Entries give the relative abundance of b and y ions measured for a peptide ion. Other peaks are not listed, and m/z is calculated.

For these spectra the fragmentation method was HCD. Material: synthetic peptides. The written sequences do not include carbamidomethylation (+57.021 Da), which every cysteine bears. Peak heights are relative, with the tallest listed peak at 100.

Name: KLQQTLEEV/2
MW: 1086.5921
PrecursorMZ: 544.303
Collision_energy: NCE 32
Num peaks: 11
118.086 100 y1
242.186 9 b2
247.129 13 y2
300.179 14 b5^2+
370.245 17 b3
376.171 6 y3
498.303 19 b4
599.351 43 b5
712.435 50 b6
841.478 97 b7
970.520 45 b8

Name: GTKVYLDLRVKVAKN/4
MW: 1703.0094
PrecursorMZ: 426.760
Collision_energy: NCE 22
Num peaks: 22
133.061 32 y1
159.076 7 b2
216.134 7 y4^2+
261.156 10 y2
287.171 3 b3
309.875 100 y8^3+
332.193 7 y3
348.217 4 y9^3+
382.561 15 b10^3+
386.240 13 b4
431.261 4 y4
440.266 9 y11^3+
464.309 18 y8^2+
473.289 12 y12^3+
515.987 16 y13^3+
521.822 53 y9^2+
524.659 8 b14^3+
549.303 21 b5
573.338 21 b10^2+
578.364 15 y10^2+
637.385 7 b11^2+
777.414 20 b7

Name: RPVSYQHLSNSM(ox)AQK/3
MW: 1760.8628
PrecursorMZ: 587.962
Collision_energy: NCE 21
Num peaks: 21
147.113 8 y1
275.171 2 y2
434.725 82 b7^2+
447.721 5 y8^2+
491.267 100 b8^2+
516.251 24 y9^2+
534.783 16 b9^2+
580.276 5 y5
580.280 5 y10^2+
591.804 8 b10^2+
603.325 5 b5
694.319 9 y6
708.838 7 b12^2+
731.383 26 b6
744.357 15 b13^2+
781.351 79 y7
803.388 10 y14^2+
808.386 30 b14^2+
868.442 9 b7
894.435 27 y8
1031.494 4 y9

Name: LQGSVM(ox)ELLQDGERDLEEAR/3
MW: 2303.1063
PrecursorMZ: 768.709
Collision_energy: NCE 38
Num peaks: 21
175.119 41 y1
242.150 37 b2
246.156 77 y2
299.171 10 b3
375.199 21 y3
386.203 1 b4
444.730 7 y7^2+
504.241 6 y4
537.762 100 y9^2+
595.276 7 y10^2+
617.325 33 y5
659.305 14 y11^2+
715.847 21 y12^2+
732.352 10 y6
772.389 30 y13^2+
836.910 29 y14^2+
888.453 2 y7
910.428 8 y15^2+
959.962 2 y16^2+
1031.989 9 y18^2+
1074.517 12 y9

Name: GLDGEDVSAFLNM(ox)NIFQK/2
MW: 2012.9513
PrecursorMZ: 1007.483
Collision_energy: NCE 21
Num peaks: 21
147.113 23 y1
275.171 32 y2
286.140 9 b3
422.240 70 y3
472.204 14 b5
587.231 23 b6
649.367 21 y5
686.299 70 b7
773.331 21 b8
796.402 22 y6
844.368 19 b9
910.445 64 y7
991.437 29 b10
1023.529 61 y8
1104.521 20 b11
1170.598 65 y9
1241.635 38 y10
1328.667 100 y11
1427.735 11 y12
1542.762 14 y13
1592.726 19 b15

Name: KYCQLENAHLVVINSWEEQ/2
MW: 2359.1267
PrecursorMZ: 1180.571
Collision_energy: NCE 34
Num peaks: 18
147.076 34 y1
276.119 9 y2
572.764 76 b9^2+
629.306 80 b10^2+
678.840 100 b11^2+
693.339 13 b5
728.374 92 b12^2+
784.916 18 b13^2+
841.938 15 b14^2+
885.454 16 b15^2+
936.424 14 b7
1007.461 32 b8
1043.015 12 b17^2+
1116.523 21 y18^2+
1144.520 36 b9
1257.604 29 b10
1356.673 34 b11
1455.741 19 b12

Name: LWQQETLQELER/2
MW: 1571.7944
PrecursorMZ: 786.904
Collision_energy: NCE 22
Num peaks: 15
175.119 14 y1
300.171 37 b2
304.162 13 y2
417.246 11 y3
428.229 16 b3
546.288 19 y4
573.293 12 y9^2+
637.323 73 y10^2+
674.347 29 y5
685.330 18 b5
730.362 27 y11^2+
888.479 34 y7
1017.521 41 y8
1145.580 100 y9
1273.638 28 y10

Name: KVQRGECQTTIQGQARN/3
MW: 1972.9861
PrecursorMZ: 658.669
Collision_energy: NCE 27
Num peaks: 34
133.061 2 y1
228.171 2 b2
289.162 7 y2
337.172 9 y6^2+
349.701 3 b6^2+
360.199 8 y3
393.714 9 y7^2+
429.716 7 b7^2+
444.238 3 y8^2+
488.258 9 y4
493.745 27 b8^2+
494.762 3 y9^2+
512.330 3 b4
544.269 44 b9^2+
545.279 86 y5
558.791 2 y10^2+
594.793 66 b10^2+
651.335 78 b11^2+
673.338 100 y6
698.394 5 b6
715.364 49 b12^2+
743.875 5 b13^2+
786.422 41 y7
807.904 6 b14^2+
809.889 3 y14^2+
843.423 2 b15^2+
873.919 26 y15^2+
887.469 28 y8
923.453 34 y16^2+
986.484 6 b8
988.517 13 y9
1087.531 4 b9
1188.579 4 b10
1301.663 4 b11

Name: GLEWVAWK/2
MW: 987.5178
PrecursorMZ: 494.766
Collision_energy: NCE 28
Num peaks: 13
147.113 15 y1
171.113 61 b2
300.155 15 b3
333.192 28 y2
404.229 51 y3
409.713 3 y6^2+
486.235 14 b4
503.298 36 y4
585.303 2 b5
656.340 4 b6
689.377 68 y5
818.420 100 y6
842.420 2 b7